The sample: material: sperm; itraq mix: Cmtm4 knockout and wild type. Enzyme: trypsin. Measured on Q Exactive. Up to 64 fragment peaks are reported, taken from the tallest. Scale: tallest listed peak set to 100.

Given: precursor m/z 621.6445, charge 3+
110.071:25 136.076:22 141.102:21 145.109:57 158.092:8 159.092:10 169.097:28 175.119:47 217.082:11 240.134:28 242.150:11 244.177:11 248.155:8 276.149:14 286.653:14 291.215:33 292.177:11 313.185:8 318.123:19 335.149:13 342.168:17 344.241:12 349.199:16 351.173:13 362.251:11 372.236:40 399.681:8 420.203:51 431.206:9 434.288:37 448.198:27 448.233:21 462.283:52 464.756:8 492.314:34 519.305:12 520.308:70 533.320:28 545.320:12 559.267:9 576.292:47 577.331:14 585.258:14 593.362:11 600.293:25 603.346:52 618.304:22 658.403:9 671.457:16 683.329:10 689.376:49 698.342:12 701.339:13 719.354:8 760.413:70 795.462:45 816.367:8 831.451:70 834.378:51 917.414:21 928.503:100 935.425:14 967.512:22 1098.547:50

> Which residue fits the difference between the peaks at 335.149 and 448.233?
The distance between the peaks is 113.084, which fits the residue mass of leucine or isoleucine (L/I), 113.084.

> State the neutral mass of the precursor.
1861.912 Da, calculated as (m/z − 1.00728) × 3.

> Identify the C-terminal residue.
It is arginine (R).

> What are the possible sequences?
[iTRAQ4plex]-MSGPTTDTPAAIQIC[Carbamidomethyl]R
Conf.: high

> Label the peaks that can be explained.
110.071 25 unassigned
136.076 22 unassigned
141.102 21 int PA-CO
145.109 57 intact tag
158.092 8 y1-NH3
159.092 10 unassigned
169.097 28 int PA
175.119 47 y1
217.082 11 int TD
240.134 28 int PAA
242.150 11 int IQ
244.177 11 unassigned
248.155 8 a1
276.149 14 b1
286.653 14 unassigned
291.215 33 unassigned
292.177 11 unassigned
313.185 8 int AIQ
318.123 19 y2-NH3
335.149 13 y2
342.168 17 unassigned
344.241 12 unassigned
349.199 16 unassigned
351.173 13 unassigned
362.251 11 unassigned
372.236 40 unassigned
399.681 8 unassigned
420.203 51 b3
431.206 9 y3-NH3
434.288 37 unassigned
448.198 27 unassigned
448.233 21 y3
462.283 52 unassigned
464.756 8 y8++
492.314 34 unassigned
519.305 12 unassigned
520.308 70 unassigned
533.320 28 unassigned
545.320 12 unassigned
559.267 9 y4-NH3
576.292 47 y4
577.331 14 unassigned
585.258 14 unassigned
593.362 11 unassigned
600.293 25 b5-H2O
603.346 52 unassigned
618.304 22 b5
658.403 9 unassigned
671.457 16 unassigned
683.329 10 unassigned
689.376 49 y5
698.342 12 unassigned
701.339 13 b6-H2O
719.354 8 b6
760.413 70 y6
795.462 45 unassigned
816.367 8 b7-H2O
831.451 70 y7
834.378 51 b7
917.414 21 b8-H2O
928.503 100 y8
935.425 14 b8
967.512 22 unassigned
1098.547 50 unassigned